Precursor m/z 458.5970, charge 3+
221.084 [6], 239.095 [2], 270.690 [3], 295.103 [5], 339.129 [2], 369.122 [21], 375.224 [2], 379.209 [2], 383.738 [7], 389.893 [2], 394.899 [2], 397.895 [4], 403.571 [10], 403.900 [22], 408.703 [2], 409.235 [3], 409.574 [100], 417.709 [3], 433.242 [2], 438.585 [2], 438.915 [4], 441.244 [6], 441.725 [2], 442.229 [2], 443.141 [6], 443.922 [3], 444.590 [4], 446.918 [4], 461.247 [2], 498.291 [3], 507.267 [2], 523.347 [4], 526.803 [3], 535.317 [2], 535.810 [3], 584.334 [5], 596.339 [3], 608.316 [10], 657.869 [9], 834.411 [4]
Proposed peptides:
#1 RRVKPETQGRF [99%]
Modified residues: none; Calculated monoisotopic mass: 1372.7688 Da; Share of listed intensity explained: 17%; Bond coverage: 5 of 10; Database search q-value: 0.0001; Stretches of unproven order: R1-K4, P5-E6, R10-F11
Annotated peaks: y3 +GRF (379.209), y4 +Q (507.267), y5 +T (608.316), y7 +PE (834.411), y7^2+ (417.709), b4^2+ (270.690), b6^2+ +PE (383.738), b8^2+ +TQ (498.291), b9^2+ +G (526.803), y7-H2O^2+ (408.703), b4-NH3 (523.347), b6-NH3^2+ (375.224), b10-NH3^2+ (596.339)

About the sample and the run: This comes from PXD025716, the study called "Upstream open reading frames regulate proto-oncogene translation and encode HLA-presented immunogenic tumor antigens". Sample organism: Homo sapiens. The workflow contained no protease digestion step. MS2 fragmentation method: CID.